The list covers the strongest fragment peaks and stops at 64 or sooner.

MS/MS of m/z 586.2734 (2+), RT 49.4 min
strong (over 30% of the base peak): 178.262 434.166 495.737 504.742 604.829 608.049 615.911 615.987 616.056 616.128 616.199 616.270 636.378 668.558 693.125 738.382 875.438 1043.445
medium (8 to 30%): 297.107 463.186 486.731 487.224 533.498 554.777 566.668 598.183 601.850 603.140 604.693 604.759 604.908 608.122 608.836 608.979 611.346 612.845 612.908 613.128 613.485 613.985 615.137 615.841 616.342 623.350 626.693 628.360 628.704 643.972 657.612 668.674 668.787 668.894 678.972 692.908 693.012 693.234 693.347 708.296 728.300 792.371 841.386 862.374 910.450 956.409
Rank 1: KSDLFFHDY - 0.99
Modifications: none; Molecular formula: C56H74N12O16; Theoretical neutral mass: 1170.5346 Da; Error: -2.0 ppm; Intensity explained: 22%; Backbone bonds with an ion: 7 of 8; Protein's organism: Homo sapiens; Observed mass: 1170.532 Da; Residues whose order the peaks leave open: none
Peak labels: 297.11 [y2], 434.17 [y3], 486.73 [b8-H2O^2+], 487.22 [b8-NH3^2+], 495.74 [b8^2+], 728.30 [y5], 738.38 [b6], 841.39 [y6], 875.44 [b7], 956.41 [y7], 1043.45 [y8]

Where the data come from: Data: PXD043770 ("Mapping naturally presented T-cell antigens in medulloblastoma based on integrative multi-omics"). organism=Homo sapiens. Sample details: material: brain tumor tissue; clinical group: medulloblastoma; extract: HLA class I immunoprecipitation (W6/32). The peptides went into the measurement without being digested by a protease. MS instrument: Orbitrap Fusion Lumos | fragmentation: CID.